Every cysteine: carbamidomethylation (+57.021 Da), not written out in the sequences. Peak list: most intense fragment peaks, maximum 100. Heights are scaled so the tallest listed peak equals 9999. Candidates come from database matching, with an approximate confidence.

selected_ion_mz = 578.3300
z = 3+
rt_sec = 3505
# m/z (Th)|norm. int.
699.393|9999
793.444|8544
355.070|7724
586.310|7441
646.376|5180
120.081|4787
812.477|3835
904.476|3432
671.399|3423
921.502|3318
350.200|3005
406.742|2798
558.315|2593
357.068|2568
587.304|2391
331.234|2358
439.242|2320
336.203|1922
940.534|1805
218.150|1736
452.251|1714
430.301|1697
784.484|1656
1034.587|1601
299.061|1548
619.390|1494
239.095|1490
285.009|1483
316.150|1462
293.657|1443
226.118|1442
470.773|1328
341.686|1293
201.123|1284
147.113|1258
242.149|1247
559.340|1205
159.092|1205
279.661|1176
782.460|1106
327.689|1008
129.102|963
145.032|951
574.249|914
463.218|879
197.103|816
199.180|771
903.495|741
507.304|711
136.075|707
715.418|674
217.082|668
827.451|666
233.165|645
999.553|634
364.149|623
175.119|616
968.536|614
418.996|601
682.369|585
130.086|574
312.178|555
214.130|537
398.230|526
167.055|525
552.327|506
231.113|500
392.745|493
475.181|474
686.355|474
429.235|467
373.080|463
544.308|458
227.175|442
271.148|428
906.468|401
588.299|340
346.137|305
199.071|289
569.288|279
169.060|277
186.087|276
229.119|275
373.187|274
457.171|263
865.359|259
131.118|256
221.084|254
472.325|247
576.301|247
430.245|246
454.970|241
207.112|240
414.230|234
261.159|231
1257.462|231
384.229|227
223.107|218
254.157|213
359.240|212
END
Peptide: GRPQFLLQFSEVLAK (prob. 0.99)
PTMs: none | Explained intensity: 70% | Order not shown by the fragments: G1-R2, P3-Q4
Peak labels: 147.113 y1+; 218.150 y2+; 331.234 y3+; 430.301 y4+; 559.340 y5+; 646.376 y6+; 793.444 y7+; 921.502 y8+; 1034.587 y9+; 214.130 b2+; 439.242 b4+; 586.310 b5+; 293.657 b5++; 699.393 b6+; 350.200 b6++; 812.477 b7+; 406.742 b7++; 940.534 b8+; 470.773 b8++; 544.308 b9++; 129.102 y1-H2O+; 130.086 y1-NH3+; 201.123 y2-NH3+; 903.495 y8-H2O+; 904.476 y8-NH3+; 452.251 y8-H2O++; 197.103 b2-NH3+; 569.288 b5-NH3+; 682.369 b6-NH3+; 341.686 b6-NH3++; 398.230 b7-NH3++; 558.315 a5+; 671.399 a6+; 784.484 a7+; 199.071 internal SE-H2O; 199.180 internal LL-CO; 217.082 internal SE; 226.118 internal PQ; 227.175 internal LL; 229.119 internal EV; 233.165 internal FL-CO; 242.149 internal LQ; 261.159 internal FL; 316.150 internal SEV; 346.137 internal FSE-H2O; 364.149 internal FSE; 373.187 internal PQF; 429.235 internal SEVL; 463.218 internal FSEV; 120.081 immonium F

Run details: Taxonomy: Homo sapiens. The data were collected using HCD fragmentation.